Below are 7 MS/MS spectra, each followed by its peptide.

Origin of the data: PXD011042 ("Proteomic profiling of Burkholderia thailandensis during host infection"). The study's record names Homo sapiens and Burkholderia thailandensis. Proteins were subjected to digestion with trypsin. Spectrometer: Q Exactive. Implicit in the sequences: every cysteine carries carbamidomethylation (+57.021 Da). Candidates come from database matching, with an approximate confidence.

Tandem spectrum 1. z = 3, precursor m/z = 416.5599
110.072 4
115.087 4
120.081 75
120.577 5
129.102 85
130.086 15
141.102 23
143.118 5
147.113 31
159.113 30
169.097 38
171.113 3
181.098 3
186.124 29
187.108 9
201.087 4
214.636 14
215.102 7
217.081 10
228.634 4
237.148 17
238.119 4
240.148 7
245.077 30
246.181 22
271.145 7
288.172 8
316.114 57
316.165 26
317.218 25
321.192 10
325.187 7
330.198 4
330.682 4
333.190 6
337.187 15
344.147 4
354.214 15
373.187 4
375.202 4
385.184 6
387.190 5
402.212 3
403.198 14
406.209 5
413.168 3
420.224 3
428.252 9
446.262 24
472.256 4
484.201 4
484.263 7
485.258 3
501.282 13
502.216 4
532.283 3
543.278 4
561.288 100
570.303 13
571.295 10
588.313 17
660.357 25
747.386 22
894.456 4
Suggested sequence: GKPAFSVDEAVK
Confidence: near certain, 99%
Lower-ranked matches: n/a
Modified residues: none; Monoisotopic mass: 1246.6558 Da; Precursor mass error: +1.7 ppm; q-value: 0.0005; Neutral mass: 1246.658 Da
Peak labels: imm F at 120.08, y1-18 at 129.10, y1-17 at 130.09, internal AV-28 at 143.12, y1 at 147.11, y3^2 at 159.11, b2-17 at 169.10, internal AV at 171.11, b2 at 186.12, internal SV at 187.11, internal EA at 201.09, internal VD at 215.10, internal DE-28 at 217.08, internal DE at 245.08, y2 at 246.18, internal DEA at 316.11, internal PAF at 316.17, y3 at 317.22, y6^2 at 330.68, b4-17 at 337.19, internal VDE at 344.15, b4 at 354.21, internal PAFS at 403.20, y4-18 at 428.25, y4 at 446.26, b5 at 501.28, y5-18 at 543.28, y5 at 561.29, b6-18 at 570.30, b6 at 588.31, y6 at 660.36, y7 at 747.39, y8 at 894.46

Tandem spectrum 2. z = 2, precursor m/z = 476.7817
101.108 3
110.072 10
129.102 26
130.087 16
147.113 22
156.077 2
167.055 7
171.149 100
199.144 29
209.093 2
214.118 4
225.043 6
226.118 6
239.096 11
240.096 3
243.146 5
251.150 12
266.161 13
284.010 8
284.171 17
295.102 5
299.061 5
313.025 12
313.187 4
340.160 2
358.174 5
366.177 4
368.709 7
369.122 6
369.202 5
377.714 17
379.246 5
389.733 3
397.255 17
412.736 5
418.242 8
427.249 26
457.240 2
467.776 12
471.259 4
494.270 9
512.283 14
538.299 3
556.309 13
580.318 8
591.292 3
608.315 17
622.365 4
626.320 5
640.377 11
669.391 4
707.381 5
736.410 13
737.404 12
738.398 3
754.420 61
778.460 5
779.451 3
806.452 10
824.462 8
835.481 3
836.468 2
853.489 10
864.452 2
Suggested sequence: VVNKDLHK
Confidence: near certain, 99%
Lower-ranked matches: n/a
Modified residues: none; Monoisotopic mass: 951.5502 Da; Precursor mass error: -1.4 ppm; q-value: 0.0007; Neutral mass: 951.549 Da
Peak labels: imm K at 101.11, imm H at 110.07, y1-18 at 129.10, y1-17 at 130.09, y1 at 147.11, a2 at 171.15, b2 at 199.14, internal VN at 214.12, internal NK at 243.15, internal LH at 251.15, y2-18 at 266.16, y2 at 284.17, b3 at 313.19, internal NKD at 358.17, internal DLH at 366.18, y6-18^2 at 368.71, y6-17^2 at 369.20, y6^2 at 377.71, y3-18 at 379.25, y3 at 397.26, y7-18^2 at 418.24, y7^2 at 427.25, internal VNKD at 457.24, precursor-18^2 at 467.78, internal NKDL at 471.26, y4-18 at 494.27, y4 at 512.28, b5-18 at 538.30, b5 at 556.31, y5-18 at 622.37, y5 at 640.38, b6 at 669.39, y6-18 at 736.41, y6 at 754.42, a7 at 778.46, b7 at 806.45, y7-18 at 835.48, y7-17 at 836.47, y7 at 853.49

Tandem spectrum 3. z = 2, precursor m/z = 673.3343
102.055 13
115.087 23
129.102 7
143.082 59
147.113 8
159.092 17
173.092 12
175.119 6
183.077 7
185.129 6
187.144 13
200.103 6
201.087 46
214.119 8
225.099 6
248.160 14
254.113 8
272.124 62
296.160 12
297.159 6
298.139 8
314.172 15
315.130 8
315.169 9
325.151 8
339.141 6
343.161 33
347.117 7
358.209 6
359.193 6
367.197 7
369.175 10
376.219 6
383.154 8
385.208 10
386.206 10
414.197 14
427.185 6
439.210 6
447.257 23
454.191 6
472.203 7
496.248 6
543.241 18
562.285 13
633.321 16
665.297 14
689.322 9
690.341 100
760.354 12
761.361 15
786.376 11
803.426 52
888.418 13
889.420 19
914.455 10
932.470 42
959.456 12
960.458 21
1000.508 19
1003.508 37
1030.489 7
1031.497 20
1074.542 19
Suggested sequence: AAEAAELGADAQTK
Confidence: near certain, 99%
Lower-ranked matches: n/a
Modified residues: none; Monoisotopic mass: 1344.6521 Da; Precursor mass error: +1.4 ppm; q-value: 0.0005; Neutral mass: 1344.654 Da
Peak labels: imm E at 102.06, a2 at 115.09, y1-18 at 129.10, b2 at 143.08, y1 at 147.11, internal AE-28 at 173.09, internal AE-18 at 183.08, internal AQ at 200.10, internal AE at 201.09, y2 at 248.16, b3-18 at 254.11, b3 at 272.12, internal AEL-18 at 296.16, internal AEL at 314.17, internal DAQ at 315.13, a4 at 315.17, b4-18 at 325.15, b4 at 343.16, y3-18 at 358.21, y3-17 at 359.19, y3 at 376.22, internal AAEL at 385.21, a5 at 386.21, b5 at 414.20, y4 at 447.26, b6 at 543.24, y5 at 562.29, y6 at 633.32, y7 at 690.34, y8 at 803.43, y9-18 at 914.46, y9 at 932.47, y10 at 1003.51, y11 at 1074.54

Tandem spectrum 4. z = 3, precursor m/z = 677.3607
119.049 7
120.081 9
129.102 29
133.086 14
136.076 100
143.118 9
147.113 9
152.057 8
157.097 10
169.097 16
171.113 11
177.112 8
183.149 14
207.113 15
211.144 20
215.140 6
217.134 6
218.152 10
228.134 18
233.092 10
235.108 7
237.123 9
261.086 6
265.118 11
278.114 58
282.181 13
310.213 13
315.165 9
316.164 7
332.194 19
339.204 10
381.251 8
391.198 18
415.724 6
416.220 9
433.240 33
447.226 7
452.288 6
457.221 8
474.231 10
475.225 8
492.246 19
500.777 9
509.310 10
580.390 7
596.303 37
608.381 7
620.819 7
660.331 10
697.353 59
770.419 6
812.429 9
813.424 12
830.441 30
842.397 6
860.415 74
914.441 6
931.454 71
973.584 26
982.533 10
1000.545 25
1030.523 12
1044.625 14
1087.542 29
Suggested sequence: YNLTPALGLGVAYTYTNAK
Confidence: near certain, 99%
Lower-ranked matches: n/a
Modified residues: none; Monoisotopic mass: 2029.0520 Da; Precursor mass error: +4.0 ppm; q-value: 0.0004; Neutral mass: 2029.060 Da
Peak labels: y1-18 at 129.10, imm Y at 136.08, internal LG-28 at 143.12, y1 at 147.11, internal GV at 157.10, internal PA at 169.10, internal LG at 171.11, internal AY-28 at 207.11, internal LT at 215.14, y2 at 218.15, internal NL at 228.13, internal AY at 235.11, internal YT-28 at 237.12, b2-17 at 261.09, internal YT at 265.12, b2 at 278.11, internal PAL at 282.18, y3-17 at 315.17, y3 at 332.19, internal PALG at 339.20, b3 at 391.20, y4 at 433.24, internal PALGL at 452.29, y8-18^2 at 457.22, b4-18 at 474.23, b4 at 492.25, internal PALGLG at 509.31, y5 at 596.30, y12-17^2 at 620.82, b6 at 660.33, y6 at 697.35, b8-18 at 812.43, b8 at 830.44, y7 at 860.42, y8 at 931.45, b10-18 at 982.53, b10 at 1000.55, y9 at 1030.52, y10 at 1087.54

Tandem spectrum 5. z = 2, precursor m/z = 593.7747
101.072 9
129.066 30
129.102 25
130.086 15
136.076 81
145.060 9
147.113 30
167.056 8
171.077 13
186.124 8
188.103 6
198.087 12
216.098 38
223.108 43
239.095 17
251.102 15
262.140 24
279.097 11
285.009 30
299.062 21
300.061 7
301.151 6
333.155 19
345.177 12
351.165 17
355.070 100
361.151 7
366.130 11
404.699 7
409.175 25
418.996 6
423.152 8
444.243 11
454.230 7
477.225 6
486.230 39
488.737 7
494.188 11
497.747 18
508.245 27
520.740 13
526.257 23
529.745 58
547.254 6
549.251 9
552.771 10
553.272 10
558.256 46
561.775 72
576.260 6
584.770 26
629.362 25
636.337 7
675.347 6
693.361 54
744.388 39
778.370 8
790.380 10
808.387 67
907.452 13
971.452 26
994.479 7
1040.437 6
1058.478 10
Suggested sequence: AGSYDGKVM(+15.99)DK
Confidence: near certain, 99%
Lower-ranked matches: n/a
Modified residues: oxidation on M9; Monoisotopic mass: 1185.5336 Da; Precursor mass error: +1.1 ppm; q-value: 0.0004; Neutral mass: 1185.535 Da
Peak labels: a2 at 101.07, b2 at 129.07, y1-18 at 129.10, y1-17 at 130.09, imm Y at 136.08, internal GS at 145.06, y1 at 147.11, internal GK at 186.12, a3 at 188.10, b3-18 at 198.09, b3 at 216.10, internal SY-28 at 223.11, internal SY at 251.10, y2 at 262.14, internal YD at 279.10, internal DGK at 301.15, y3-64 at 345.18, b4-18 at 361.15, internal SYD at 366.13, y7^2 at 404.70, y3 at 409.18, internal GSYD at 423.15, y4-64 at 444.24, y8-64^2 at 454.23, y8-18^2 at 477.23, y8^2 at 486.23, b5 at 494.19, y9-64^2 at 497.75, y4 at 508.25, y9-18^2 at 520.74, y10-64^2 at 526.26, y9^2 at 529.75, y10-18^2 at 549.25, y10^2 at 558.26, precursor-64^2 at 561.78, precursor-18^2 at 584.77, y6-64 at 629.36, y5 at 636.34, y6-18 at 675.35, y6 at 693.36, y7-64 at 744.39, b8 at 778.37, y7-18 at 790.38, y7 at 808.39, y8-64 at 907.45, y8 at 971.45, y9-64 at 994.48, b10 at 1040.44, y9 at 1058.48

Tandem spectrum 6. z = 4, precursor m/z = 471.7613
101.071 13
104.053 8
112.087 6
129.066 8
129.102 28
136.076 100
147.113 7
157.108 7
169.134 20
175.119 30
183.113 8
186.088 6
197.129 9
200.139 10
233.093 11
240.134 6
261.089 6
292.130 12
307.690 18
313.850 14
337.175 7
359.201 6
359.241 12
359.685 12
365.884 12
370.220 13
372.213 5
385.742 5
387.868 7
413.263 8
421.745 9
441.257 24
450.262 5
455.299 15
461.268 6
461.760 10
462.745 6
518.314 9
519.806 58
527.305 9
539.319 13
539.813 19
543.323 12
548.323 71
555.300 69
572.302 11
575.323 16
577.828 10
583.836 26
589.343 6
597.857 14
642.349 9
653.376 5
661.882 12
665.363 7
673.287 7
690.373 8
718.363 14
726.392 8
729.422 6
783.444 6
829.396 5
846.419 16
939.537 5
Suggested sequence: RVGGANYQVPVEVRPSR
Confidence: near certain, 99%
Lower-ranked matches: n/a
Modified residues: none; Monoisotopic mass: 1883.0126 Da; Precursor mass error: +1.9 ppm; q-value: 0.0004; Neutral mass: 1883.016 Da
Peak labels: imm Q at 101.07, imm R-17 at 112.09, internal GA at 129.07, imm Y at 136.08, y1-18 at 157.11, internal VP-28 at 169.13, y1 at 175.12, internal AN at 186.09, internal VP at 197.13, internal YQ at 292.13, y5^2 at 307.69, y8^3 at 313.85, y3 at 359.20, b7^2 at 359.69, b4 at 370.22, y6^2 at 372.21, a5 at 413.26, y7^2 at 421.75, b5 at 441.26, y8-18^2 at 461.27, y8-17^2 at 461.76, y9^2 at 519.81, a6 at 527.31, b6 at 555.30, y10-17^2 at 575.32, y10^2 at 583.84, y11^2 at 665.36, a7 at 690.37, b7 at 718.36, y6-17 at 726.39, b8-17 at 829.40, b8 at 846.42, y8 at 939.54

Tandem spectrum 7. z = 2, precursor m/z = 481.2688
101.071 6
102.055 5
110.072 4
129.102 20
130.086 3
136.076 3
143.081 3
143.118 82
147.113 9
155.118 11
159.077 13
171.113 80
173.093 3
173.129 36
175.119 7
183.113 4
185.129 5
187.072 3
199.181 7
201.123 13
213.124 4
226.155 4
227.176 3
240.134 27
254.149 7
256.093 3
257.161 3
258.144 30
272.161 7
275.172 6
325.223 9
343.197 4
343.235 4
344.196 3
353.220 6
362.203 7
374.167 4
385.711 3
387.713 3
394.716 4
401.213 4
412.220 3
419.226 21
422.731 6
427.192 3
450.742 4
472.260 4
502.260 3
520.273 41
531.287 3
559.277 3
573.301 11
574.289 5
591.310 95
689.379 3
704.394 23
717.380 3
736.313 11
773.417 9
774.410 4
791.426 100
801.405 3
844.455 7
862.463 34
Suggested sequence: VASIATGSQK
Confidence: near certain, 99%
Lower-ranked matches: n/a
Modified residues: none; Monoisotopic mass: 960.5240 Da; Precursor mass error: -1.0 ppm; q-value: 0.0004; Neutral mass: 960.523 Da
Peak labels: imm Q at 101.07, y1-18 at 129.10, y1-17 at 130.09, a2 at 143.12, y1 at 147.11, internal AS at 159.08, b2 at 171.11, internal AT at 173.09, internal SI-28 at 173.13, internal SI-18 at 183.11, internal IA at 185.13, internal SI at 201.12, b3-18 at 240.13, internal ASI-18 at 254.15, y2-18 at 257.16, b3 at 258.14, internal ASI at 272.16, y2 at 275.17, internal ASIA at 343.20, y3-18 at 344.20, b4-18 at 353.22, y3 at 362.20, internal TGSQ at 374.17, y4-18 at 401.21, y4 at 419.23, y9-18^2 at 422.73, precursor-18^2 at 472.26, y5-18 at 502.26, y5 at 520.27, y6-18 at 573.30, y6-17 at 574.29, y6 at 591.31, y7 at 704.39, y8-18 at 773.42, y8 at 791.43, y9-18 at 844.46, y9 at 862.46